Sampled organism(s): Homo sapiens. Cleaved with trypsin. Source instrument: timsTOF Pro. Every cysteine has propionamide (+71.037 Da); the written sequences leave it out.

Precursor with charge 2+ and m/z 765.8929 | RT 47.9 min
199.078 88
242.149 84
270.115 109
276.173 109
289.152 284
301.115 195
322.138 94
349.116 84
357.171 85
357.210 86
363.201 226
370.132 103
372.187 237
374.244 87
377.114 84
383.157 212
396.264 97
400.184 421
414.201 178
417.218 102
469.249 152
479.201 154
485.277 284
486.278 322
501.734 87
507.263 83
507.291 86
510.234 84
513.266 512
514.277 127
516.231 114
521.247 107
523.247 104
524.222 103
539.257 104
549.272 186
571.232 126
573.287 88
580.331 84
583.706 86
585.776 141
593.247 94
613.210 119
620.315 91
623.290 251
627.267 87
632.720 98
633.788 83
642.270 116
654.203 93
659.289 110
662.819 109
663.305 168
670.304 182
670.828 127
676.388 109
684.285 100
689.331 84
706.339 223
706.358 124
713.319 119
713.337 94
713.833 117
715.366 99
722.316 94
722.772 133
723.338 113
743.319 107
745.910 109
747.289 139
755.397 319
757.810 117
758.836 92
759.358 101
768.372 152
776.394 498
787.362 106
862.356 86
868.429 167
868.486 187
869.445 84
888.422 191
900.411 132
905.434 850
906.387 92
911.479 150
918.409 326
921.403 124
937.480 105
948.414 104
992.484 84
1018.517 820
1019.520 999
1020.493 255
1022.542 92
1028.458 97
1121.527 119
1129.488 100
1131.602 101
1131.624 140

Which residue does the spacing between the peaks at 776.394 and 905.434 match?
The step is 129.040; glutamate (E) has residue mass 129.043 and matches it.

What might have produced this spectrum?
1) VGDQIIEINGESTR (confidence 99%)

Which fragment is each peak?
internal-GDQ 301.12, y3 363.20, a4 372.19, b4-17 383.16, b4 400.18, internal-GDQI 414.20, a5 485.28, b5 513.27, y5 549.27, y6 663.31, b7 755.40, y7-17 759.36, y7 776.39, b8 868.49, y8-17 888.42, y8 905.43, y9 1018.52, y9 iso1 1019.52, y10 1131.60

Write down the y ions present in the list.
y3, y5, y6, y7, y8, y9 and y10.

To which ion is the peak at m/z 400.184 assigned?
Ion b4 is the peak at m/z 400.184: the first 4 residues (VGDQ), charge 1+.